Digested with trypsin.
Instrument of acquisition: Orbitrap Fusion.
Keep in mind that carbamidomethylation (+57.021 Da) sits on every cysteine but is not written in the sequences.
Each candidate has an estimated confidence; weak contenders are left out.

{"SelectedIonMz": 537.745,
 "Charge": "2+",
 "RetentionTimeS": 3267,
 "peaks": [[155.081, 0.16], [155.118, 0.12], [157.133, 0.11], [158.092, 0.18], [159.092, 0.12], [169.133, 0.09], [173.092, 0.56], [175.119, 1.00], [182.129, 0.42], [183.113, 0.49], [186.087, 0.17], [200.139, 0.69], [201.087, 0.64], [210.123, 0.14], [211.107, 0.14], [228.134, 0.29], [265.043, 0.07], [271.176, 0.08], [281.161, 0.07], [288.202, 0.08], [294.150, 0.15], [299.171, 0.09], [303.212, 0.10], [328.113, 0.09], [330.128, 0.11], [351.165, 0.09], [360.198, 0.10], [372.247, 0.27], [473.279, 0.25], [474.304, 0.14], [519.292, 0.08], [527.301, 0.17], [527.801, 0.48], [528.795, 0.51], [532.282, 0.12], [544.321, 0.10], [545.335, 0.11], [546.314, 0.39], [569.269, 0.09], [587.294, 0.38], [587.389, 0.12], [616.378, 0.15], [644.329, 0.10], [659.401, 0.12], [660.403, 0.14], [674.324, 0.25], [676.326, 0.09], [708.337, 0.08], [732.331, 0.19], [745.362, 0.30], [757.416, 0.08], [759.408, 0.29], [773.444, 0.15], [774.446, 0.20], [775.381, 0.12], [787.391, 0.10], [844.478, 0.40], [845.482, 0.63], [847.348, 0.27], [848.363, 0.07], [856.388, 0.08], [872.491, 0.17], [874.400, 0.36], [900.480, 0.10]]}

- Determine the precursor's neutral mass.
  First m/z − 1.00728, then × 2: 1073.475 Da.

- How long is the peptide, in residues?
  9 residues in total.

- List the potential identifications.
  AEEASPWER
Probability: 0.99
Close rivals: none close

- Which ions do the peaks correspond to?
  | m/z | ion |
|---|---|
| 158.092 | y1-NH3 |
| 159.092 | imm(W) |
| 173.092 | a2 |
| 175.119 | y1 |
| 201.087 | b2 |
| 294.150 | y4++ |
| 330.128 | b3 |
| 587.294 | y4 |
| 674.324 | y5 |
| 745.362 | y6 |
| 856.388 | y7-H2O |
| 874.400 | y7 |
Likely co-fragmented peptide: QVANLGWKR (2+, m/z 536.31): b2 228.134, b3 299.171, y2 303.212, y4 546.314, y5 659.401, y6 773.444, y7 844.478